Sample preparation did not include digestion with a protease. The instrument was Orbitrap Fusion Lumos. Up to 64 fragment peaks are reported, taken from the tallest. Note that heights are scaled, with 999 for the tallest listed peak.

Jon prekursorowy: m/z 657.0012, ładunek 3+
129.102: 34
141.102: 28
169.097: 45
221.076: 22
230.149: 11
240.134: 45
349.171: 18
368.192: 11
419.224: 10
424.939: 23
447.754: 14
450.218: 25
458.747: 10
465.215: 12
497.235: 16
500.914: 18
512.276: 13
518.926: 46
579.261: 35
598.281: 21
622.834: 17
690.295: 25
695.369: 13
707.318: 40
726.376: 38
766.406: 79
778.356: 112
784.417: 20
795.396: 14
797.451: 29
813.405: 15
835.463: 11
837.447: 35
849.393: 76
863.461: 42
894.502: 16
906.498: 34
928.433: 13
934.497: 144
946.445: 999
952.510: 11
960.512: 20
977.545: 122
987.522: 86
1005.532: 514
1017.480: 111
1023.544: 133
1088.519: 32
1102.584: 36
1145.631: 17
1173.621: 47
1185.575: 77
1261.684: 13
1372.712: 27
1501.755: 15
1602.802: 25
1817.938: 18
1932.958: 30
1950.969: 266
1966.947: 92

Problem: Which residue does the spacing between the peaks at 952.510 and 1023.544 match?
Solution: The separation is 71.034, consistent with alanine (A) at residue mass 71.037.

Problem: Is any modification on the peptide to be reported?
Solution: No modifications to list.

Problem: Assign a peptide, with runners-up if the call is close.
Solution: EPKKTEAPAAPAAQETKSD
Est. probability: 99%
Next best: none in contention

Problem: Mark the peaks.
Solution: y9 at 946.445; b10-H2O at 1005.532; b9-H2O at 934.497; b10 at 1023.544; y7 at 778.356; y10 at 1017.480; b7-H2O at 766.406; y12 at 1185.575; y8 at 849.393; b12-H2O at 1173.621; b3-H2O^2 at 169.097; APA internal at 240.134; b8-H2O at 863.461; y6 at 707.318; b11-H2O at 1102.584; y5 at 579.261; y11 at 1088.519; b14-H2O at 1372.712; y6-NH3 at 690.295; b16-H2O at 1602.802; y4 at 450.218; y2 at 221.076; PAAQET internal at 598.281; b7 at 784.417; b18-H2O at 1817.938; y3 at 349.171; b13-H2O^2 at 622.834; PAAQE internal at 497.235; b15-H2O at 1501.755; b6-H2O at 695.369; y9-H2O at 928.433; b10^2 at 512.276; y9-NH3^2 at 465.215; KT internal at 230.149; PAAQ internal at 368.192; b9 at 952.510

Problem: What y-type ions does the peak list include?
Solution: y2, y3, y4, y5, y6, y7, y8, y9, y10, y11 and y12.

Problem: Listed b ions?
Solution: b7, b9 and b10.

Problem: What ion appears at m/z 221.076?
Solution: m/z 221.076 is due to y2, that is, the last 2 residues (SD), charge 1+.

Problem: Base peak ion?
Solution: Identity of m/z 946.445: y9 - the last 9 residues (PAAQETKSD), charge 1+.